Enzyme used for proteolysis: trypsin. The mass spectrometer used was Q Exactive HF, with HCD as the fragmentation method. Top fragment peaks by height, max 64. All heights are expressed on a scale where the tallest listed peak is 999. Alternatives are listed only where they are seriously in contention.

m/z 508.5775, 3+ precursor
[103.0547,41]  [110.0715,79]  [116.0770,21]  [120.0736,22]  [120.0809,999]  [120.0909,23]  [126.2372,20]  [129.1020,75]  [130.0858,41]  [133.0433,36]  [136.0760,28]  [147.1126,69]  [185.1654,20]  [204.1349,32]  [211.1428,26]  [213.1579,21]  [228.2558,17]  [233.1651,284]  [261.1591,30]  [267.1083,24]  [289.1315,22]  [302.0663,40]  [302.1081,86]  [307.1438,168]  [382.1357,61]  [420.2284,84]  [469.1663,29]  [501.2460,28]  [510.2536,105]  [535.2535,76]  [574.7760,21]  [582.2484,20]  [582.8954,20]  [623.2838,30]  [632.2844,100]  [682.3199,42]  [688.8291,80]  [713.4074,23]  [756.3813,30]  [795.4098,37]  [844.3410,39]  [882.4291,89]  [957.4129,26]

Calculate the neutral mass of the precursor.
Using (m/z − 1.00728) × 3, the mass is 1522.711 Da.

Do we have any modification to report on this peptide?
Yes. Modification(s): carbamidomethylation on C11.

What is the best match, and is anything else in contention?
{"FLDEHSLFDIC[Carbamidomethyl]K": 0.99}

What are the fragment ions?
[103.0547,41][unassigned]  [110.0715,79][immonium H]  [116.0770,21][unassigned]  [120.0736,22][unassigned]  [120.0809,999][immonium F]  [120.0909,23][unassigned]  [126.2372,20][unassigned]  [129.1020,75][y1-H2O]  [130.0858,41][y1-NH3]  [133.0433,36][immonium C(cam)]  [136.0760,28][unassigned]  [147.1126,69][y1]  [185.1654,20][unassigned]  [204.1349,32][unassigned]  [211.1428,26][unassigned]  [213.1579,21][unassigned]  [228.2558,17][unassigned]  [233.1651,284][a2]  [261.1591,30][b2]  [267.1083,24][EH internal]  [289.1315,22][y2-H2O]  [302.0663,40][unassigned]  [302.1081,86][unassigned]  [307.1438,168][y2]  [382.1357,61][DEH internal]  [420.2284,84][y3]  [469.1663,29][DEHS internal]  [501.2460,28][y8-H2O(2+)]  [510.2536,105][y8(2+)]  [535.2535,76][y4]  [574.7760,21][y9(2+)]  [582.2484,20][unassigned]  [582.8954,20][unassigned]  [623.2838,30][y10-H2O(2+)]  [632.2844,100][y10(2+)]  [682.3199,42][y5]  [688.8291,80][y11(2+)]  [713.4074,23][unassigned]  [756.3813,30][unassigned]  [795.4098,37][y6]  [844.3410,39][unassigned]  [882.4291,89][y7]  [957.4129,26][unassigned]

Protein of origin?
Streptomycin biosynthesis protein StrF domain-containing protein (BSQ49_03985, A0A3S6QN82, Liquorilactobacillus hordei), residues 78 to 89.

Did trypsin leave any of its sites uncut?
None.

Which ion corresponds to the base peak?
The peak at m/z 120.0809 comes from immonium F, that is, the immonium ion of phenylalanine.